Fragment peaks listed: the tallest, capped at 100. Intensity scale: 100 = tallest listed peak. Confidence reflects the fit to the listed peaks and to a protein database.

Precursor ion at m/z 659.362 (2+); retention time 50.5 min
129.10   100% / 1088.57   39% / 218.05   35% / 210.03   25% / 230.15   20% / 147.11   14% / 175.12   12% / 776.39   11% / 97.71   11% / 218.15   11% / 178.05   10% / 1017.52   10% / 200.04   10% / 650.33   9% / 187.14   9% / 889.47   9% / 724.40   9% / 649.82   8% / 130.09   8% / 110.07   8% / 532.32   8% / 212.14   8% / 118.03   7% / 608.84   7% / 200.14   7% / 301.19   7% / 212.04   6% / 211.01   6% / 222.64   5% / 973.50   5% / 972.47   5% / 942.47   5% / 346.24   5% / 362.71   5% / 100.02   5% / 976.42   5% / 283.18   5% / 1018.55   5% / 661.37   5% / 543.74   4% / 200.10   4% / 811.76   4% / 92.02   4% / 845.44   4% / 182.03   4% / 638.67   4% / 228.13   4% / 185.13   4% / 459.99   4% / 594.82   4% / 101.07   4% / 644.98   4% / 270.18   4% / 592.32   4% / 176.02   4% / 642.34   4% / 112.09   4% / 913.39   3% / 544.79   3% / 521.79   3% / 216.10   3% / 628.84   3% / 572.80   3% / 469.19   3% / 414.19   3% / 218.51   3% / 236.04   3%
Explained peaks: 147.11 (y1 +K); 218.15 (y2 +A); 346.24 (y3 +K); 532.32 (y4 +W); 661.37 (y5 +E); 776.39 (y6 +D); 889.47 (y7 +L); 1017.52 (y8 +Q); 1088.57 (y9 +A); 544.79 (y9^2+); 608.84 (y10^2+ +K); 230.15 (b2 +TK); 301.19 (b3 +A); 972.47 (b8); 129.10 (y1-18); 130.09 (y1-17); 200.14 (y2-18); 212.14 (b2-18); 283.18 (b3-18); 101.07 (Q immonium)
Leading candidate: TKAQLDEWKAK
Probability: 0.99
Theoretical neutral mass: 1316.7089 Da
Intensity explained: 49%
Backbone bonds with an ion: 10 of 10
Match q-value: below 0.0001
Measured neutral mass: 1316.709 Da

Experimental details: The study covers Homo sapiens and Mus musculus. Proteins were digested with trypsin. Which instrument? Q Exactive.